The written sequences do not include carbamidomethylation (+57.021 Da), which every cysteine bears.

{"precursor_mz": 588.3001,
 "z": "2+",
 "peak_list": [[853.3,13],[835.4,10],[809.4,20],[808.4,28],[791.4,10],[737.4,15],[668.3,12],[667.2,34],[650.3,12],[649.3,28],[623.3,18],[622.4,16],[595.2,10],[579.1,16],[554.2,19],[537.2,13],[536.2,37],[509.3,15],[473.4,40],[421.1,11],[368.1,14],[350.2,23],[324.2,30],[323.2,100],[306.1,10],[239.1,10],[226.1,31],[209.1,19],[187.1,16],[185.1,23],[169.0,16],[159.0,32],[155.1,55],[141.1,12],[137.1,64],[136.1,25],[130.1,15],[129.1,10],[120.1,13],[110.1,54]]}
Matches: {"ETHADLWPAK[Label:13C(6)15N(2)]": "99%"}
PTMs: a heavy SILAC label on K10; Chemical formula: C47[13C]6H78N12[15N]2O16; Mass error: -0.5 ppm; Share of listed intensity explained: 75%; Species: Homo sapiens; Precursor neutral mass: 1174.586 Da; Order not fixed by the main ion series: E1-T2
Identified fragments: 323.2 y3, 137.1 y1-H2O, 155.1 y1, 110.1 imm. H, 473.4 y8 2+, 536.2 b5-H2O, 667.2 b6, 159.0 imm. W, 226.1 y2, 649.3 b6-H2O, 808.4 y7, 350.2 b3-H2O, 554.2 b5, 209.1 y2-NH3, 622.4 y5, 509.3 y4, 737.4 y6, 368.1 b3, 853.3 b7, 537.2 b5-H2O isotope, 668.3 b6 isotope, 650.3 b6-H2O isotope, 421.1 b4-H2O, 835.4 b7-H2O, 791.4 y7-NH3, 306.1 y3-NH3

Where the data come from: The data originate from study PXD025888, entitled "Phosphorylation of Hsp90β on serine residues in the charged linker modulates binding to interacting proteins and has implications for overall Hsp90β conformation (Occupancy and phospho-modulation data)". Organism of origin: Homo sapiens. MS/MS acquired on Orbitrap Fusion. Expect fragment mass errors of up to 0.5 m/z.